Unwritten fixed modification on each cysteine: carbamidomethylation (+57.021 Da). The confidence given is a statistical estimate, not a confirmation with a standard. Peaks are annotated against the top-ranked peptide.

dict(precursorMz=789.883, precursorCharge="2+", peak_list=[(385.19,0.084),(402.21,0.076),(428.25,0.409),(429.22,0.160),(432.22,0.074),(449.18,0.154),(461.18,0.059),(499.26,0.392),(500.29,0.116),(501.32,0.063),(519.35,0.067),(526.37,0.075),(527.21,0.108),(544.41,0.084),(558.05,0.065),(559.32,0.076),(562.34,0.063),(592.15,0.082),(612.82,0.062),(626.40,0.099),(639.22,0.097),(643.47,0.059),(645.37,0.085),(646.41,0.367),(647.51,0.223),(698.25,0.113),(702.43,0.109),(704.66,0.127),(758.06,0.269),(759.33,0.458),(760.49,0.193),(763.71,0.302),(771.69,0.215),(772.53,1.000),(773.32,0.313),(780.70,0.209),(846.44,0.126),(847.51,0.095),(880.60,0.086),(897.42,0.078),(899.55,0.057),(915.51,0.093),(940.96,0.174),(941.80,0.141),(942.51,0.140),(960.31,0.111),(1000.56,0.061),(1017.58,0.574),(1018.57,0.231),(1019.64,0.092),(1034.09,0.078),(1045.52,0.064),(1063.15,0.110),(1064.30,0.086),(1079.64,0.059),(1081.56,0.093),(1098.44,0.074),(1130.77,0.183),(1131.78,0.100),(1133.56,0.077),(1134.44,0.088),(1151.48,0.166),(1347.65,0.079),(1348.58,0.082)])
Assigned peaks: 428.25 = y4+, 499.26 = y5+, 646.41 = y6+, 759.33 = y7+, 846.44 = y8+, 1017.58 = y10+, 449.18 = b3+, 562.34 = b4+, 1151.48 = b10+, 1347.65 = b12+, 942.51 = y9-H2O+, 1000.56 = y10-NH3+, 432.22 = b3-NH3+, 915.51 = b8-H2O+, 1133.56 = b10-H2O+, 1134.44 = b10-NH3+, 780.70 = p-H2O++, 429.22 = y4+ 13C, 500.29 = y5+ 13C, 760.49 = y7+ 13C, 1018.57 = y10+ 13C, 1348.58 = b12+ 13C
Peptide call: [Acetyl]-ENYLGNSLM[Oxidation]APVGR, probability 0.75

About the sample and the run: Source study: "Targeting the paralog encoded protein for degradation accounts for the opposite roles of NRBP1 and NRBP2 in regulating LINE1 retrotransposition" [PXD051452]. The sample analysed here came from Homo sapiens. Experimental condition: strain: MCF-7; material: cells; extract: immunoprecipitate, in-gel trypsin digest. Cleaved with trypsin. Low-resolution MS/MS; allow 0.5 m/z on fragment masses.